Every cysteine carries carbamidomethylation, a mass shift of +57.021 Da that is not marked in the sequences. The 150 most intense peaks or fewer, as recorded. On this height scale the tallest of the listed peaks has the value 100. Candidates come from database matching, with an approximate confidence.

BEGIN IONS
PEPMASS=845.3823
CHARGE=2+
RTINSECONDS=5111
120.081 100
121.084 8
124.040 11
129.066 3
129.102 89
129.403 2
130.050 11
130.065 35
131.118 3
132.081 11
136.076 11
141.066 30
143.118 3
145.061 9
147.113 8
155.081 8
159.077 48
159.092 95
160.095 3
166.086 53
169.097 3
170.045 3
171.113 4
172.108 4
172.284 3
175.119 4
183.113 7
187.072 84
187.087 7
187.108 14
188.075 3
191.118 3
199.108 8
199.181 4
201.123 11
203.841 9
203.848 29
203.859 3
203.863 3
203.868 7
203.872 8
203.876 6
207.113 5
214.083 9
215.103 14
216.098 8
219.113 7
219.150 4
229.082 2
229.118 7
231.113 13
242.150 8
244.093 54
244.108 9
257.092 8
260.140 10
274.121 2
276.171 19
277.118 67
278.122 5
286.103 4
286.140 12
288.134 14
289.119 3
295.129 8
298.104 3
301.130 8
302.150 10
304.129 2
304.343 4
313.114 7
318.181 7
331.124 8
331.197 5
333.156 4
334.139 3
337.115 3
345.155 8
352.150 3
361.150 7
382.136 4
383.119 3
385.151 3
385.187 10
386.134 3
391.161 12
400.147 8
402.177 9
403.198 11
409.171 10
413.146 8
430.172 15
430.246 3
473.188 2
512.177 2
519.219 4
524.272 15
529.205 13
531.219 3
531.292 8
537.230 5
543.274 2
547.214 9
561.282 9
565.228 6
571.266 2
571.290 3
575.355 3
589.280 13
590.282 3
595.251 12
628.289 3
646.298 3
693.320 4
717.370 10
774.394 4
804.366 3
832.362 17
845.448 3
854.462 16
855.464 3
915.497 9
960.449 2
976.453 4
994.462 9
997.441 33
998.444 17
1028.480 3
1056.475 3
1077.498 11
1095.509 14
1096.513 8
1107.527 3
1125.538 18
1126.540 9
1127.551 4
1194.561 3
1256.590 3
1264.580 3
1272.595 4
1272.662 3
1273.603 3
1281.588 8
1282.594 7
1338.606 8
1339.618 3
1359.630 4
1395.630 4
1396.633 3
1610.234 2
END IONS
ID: GEGSSFKPGFTWGGEF 99%
Formula: C79H104N18O24; Monoisotopic mass: 1688.7471 Da; Precursor mass error: +1.8 ppm; Intensity explained: 59%; Bonds covered: 12 of 15; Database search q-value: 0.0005; Neutral mass: 1688.750 Da; Order not shown by the fragments: G1-E2, P8-F10
Peak identities: Imm-F = 120.081 | Imm-F isotope = 121.084 | GS internal = 145.061 | PG internal = 155.081 | a2+ = 159.077 | Imm-W = 159.092 | Imm-W isotope = 160.095 | y1+ = 166.086 | b2+ = 187.072 | b2+ isotope = 188.075 | a3+ = 216.098 | b3+ = 244.093 | WG internal = 244.108 | TW-CO internal = 260.140 | FK internal = 276.171 | y2-H2O+ = 277.118 | y2-H2O+ isotope = 278.122 | TW internal = 288.134 | y2+ = 295.129 | WGG internal = 301.130 | PGF internal = 302.150 | b4-H2O+ = 313.114 | b4+ = 331.124 | y3-H2O+ = 334.139 | TWG internal = 345.155 | y3+ = 352.150 | y4-H2O+ = 391.161 | b5-H2O+ = 400.147 | TWGG internal = 402.177 | PGFT internal = 403.198 | y4+ = 409.171 | WGGE internal = 430.172 | FKPG internal = 430.246 | a6+ = 537.230 | b6-H2O+ = 547.214 | b6+ = 565.228 | PGFTW internal = 589.280 | PGFTW internal isotope = 590.282 | y5+ = 595.251 | y11-NH3++ = 628.289 | PGFTWG internal = 646.298 | b7+ = 693.320 | b10-H2O+ = 976.453 | b10+ = 994.462 | y9+ = 997.441 | y9+ isotope = 998.444 | b11-H2O+ = 1077.498 | b11+ = 1095.509 | b11+ isotope = 1096.513 | y10-H2O+ = 1107.527 | y10+ = 1125.538 | y10+ isotope = 1126.540 | y10+ 2nd isotope = 1127.551 | y11+ = 1272.595 | y11+ isotope = 1273.603 | b12+ = 1281.588 | b12+ isotope = 1282.594 | b13+ = 1338.606 | b13+ isotope = 1339.618 | y12+ = 1359.630 | b14+ = 1395.630 | b14+ isotope = 1396.633

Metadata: enzyme=trypsin. MS instrument: Q Exactive.